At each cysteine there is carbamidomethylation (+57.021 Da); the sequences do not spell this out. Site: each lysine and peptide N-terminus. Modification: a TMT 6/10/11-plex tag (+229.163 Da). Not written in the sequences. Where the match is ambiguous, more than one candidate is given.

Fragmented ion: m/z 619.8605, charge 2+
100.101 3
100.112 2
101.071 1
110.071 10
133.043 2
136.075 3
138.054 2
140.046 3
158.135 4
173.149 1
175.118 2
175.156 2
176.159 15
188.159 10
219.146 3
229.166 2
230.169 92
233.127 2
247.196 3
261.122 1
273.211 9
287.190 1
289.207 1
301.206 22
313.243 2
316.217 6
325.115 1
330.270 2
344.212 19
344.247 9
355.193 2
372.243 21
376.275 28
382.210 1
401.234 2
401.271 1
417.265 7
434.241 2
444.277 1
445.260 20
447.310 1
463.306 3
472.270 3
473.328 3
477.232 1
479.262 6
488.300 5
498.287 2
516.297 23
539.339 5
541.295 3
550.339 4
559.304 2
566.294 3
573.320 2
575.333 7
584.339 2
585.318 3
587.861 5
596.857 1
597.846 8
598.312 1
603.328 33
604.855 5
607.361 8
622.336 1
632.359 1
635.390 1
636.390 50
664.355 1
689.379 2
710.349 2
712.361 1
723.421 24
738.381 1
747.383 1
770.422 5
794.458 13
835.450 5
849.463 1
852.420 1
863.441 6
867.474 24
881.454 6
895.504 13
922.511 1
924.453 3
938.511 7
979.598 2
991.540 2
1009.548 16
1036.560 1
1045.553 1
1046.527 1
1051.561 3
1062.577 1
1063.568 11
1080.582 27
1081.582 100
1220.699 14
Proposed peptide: NTASPYK
Certainty: almost certain
Modifications: only the fixed ones | Formula: C50[13C]8H93N11[15N]2O16 | Precursor mass error: -0.6 ppm | Intensity explained: 45% | Bond coverage: 6 of 6 | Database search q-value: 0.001 | Source protein: medium-chain acyl-CoA ligase (NEMVEDRAFT_v1g148411, A7T6Z5) | Organism: Nematostella vectensis | Observed mass: 1237.706 Da
Ion assignments: 230.169 [tag ion], 636.390 [y(3)], 603.328 [b(4)], 376.275 [y(1)], 723.421 [y(4)], 516.297 [b(3)], 445.260 [b(2)], 344.212 [b(1)], 794.458 [y(5)], 895.504 [y(6)], 417.265 [a(2)], 575.333 [a(4)], 863.441 [b(6)], 316.217 [a(1)], 488.300 [a(3)], 539.339 [y(2)], 835.450 [a(6)], 585.318 [b(4)-H2O], 136.075 [Imm-Y], 498.287 [b(3)-H2O]

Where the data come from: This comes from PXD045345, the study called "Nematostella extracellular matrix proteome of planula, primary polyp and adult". The material is from Nematostella vectensis. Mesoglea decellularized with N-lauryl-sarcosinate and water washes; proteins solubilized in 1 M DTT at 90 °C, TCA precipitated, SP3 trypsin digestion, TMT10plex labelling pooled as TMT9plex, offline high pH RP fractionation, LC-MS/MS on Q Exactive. Sample conditions: material: decellularized mesoglea (extracellular matrix). Digest: trypsin. Which instrument? Q Exactive.